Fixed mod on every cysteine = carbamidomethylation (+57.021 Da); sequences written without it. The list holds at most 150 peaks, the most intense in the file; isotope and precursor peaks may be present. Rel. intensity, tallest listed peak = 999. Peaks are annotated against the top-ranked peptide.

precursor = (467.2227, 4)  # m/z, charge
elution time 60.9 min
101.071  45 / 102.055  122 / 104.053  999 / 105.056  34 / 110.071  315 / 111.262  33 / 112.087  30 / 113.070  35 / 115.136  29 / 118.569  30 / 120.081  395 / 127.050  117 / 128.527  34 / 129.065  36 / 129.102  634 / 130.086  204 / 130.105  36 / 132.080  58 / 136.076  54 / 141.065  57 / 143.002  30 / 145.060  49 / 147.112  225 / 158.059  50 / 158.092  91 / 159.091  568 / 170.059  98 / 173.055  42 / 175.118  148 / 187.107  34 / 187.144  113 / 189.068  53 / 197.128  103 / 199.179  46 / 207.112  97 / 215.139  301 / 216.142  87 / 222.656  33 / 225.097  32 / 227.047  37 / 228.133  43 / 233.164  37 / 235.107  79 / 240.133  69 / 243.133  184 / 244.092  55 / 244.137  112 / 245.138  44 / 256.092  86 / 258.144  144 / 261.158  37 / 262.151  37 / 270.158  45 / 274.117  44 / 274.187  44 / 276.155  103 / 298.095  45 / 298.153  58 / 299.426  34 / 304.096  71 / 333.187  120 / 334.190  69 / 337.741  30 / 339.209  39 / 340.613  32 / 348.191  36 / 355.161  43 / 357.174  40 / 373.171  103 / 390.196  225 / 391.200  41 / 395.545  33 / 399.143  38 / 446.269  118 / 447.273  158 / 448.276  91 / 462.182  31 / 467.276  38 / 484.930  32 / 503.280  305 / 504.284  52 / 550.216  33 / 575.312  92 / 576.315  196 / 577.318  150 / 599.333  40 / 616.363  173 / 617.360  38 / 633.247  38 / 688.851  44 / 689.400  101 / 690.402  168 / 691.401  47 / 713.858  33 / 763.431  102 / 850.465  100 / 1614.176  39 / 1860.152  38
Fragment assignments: y1 = 147.112, y2 = 276.155, y3 = 390.196, y4 = 503.280, y5 = 616.363, y6 = 763.431, y7 = 850.465, y11²⁺ = 688.851, b2 = 189.068, b3 = 304.096, y1-H2O = 129.102, y1-NH3 = 130.086, y2-H2O = 258.144, y3-NH3 = 373.171, y5-NH3 = 599.333, internal GD-CO = 145.060, internal GD = 173.055, internal SF-CO = 207.112, internal HS = 225.097, internal IN = 228.133, internal FI-CO = 233.164, internal SF = 235.107, internal NE = 244.092, internal FI = 261.158, internal CH = 298.095, internal SFI = 348.191, internal INE = 357.174, internal TCH = 399.143, imm E = 102.055, imm M = 104.053, imm H = 110.071, imm F = 120.081, imm W = 159.091, imm M 13C = 105.056, y1-H2O 13C = 130.105, y3 13C = 391.200, y4 13C = 504.284
Likeliest peptide: MGDWKTCHSFIINEK
Confidence: very high, 99%
Mods: only the fixed ones; Molecular formula: C82H124N22O24S2; Precursor error: +0.9 ppm; Share of listed intensity explained: 57%; Bond coverage: 10 of 14; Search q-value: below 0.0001; Observed mass: 1864.862 Da

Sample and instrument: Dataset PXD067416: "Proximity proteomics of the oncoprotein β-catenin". Sample from Homo sapiens. Proteolysis was carried out with trypsin. Fragmentation: HCD; instrument: LTQ Orbitrap Velos.